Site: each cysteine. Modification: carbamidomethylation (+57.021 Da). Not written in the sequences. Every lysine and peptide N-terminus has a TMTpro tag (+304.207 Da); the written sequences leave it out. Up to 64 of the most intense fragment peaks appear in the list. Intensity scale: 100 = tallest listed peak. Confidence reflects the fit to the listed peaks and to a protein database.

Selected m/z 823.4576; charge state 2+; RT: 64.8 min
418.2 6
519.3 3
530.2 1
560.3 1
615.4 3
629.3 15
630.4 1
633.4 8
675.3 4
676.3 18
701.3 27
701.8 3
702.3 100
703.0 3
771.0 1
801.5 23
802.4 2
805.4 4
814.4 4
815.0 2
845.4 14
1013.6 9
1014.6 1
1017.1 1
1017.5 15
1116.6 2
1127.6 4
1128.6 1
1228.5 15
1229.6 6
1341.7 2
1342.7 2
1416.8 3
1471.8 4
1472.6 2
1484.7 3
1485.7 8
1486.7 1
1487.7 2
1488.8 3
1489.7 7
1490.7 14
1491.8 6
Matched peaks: 702.3 is a4+, 801.5 is y7+, 1228.5 is y11+, 1017.5 is b7+, 629.3 is y5+, 845.4 is b5+, 1013.6 is y9+, 633.4 is b3+, 418.2 is b1+, 1229.6 is b9+, 814.4 is p-H2O++, 1127.6 is y10+, 1471.8 is b11+, 519.3 is b2+, 615.4 is b3-H2O+, 1116.6 is b8+, 802.4 is y7+ M+1, 1342.7 is b10+, 1472.6 is b11+ M+1, 630.4 is y5+ M+1, 1128.6 is y10+ M+1, 1014.6 is y9+ M+1
What it could be: {"LTNPDGDVIIER": "99%"}
Calculated monoisotopic mass: 1644.9007 Da; Mass error: -0.1 ppm; Explained intensity: 68%; Bonds covered: 9 of 11; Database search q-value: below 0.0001; From protein: XoxI (KY5_0079, A0A291Q0S4); Location: 48-59; Observed mass: 1644.901 Da; Order not fixed by the main ion series: P4-D5, G6-D7

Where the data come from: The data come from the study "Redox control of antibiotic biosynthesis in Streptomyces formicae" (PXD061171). Organism(s): Streptomyces formicae. The sample: material: whole-cell biomass; medium: SFM agar; time: 5 days growth. The enzyme used for digestion was trypsin. Instrument used: Orbitrap Eclipse. Fragmentation used: CID. Fragment tolerance: 0.5 m/z.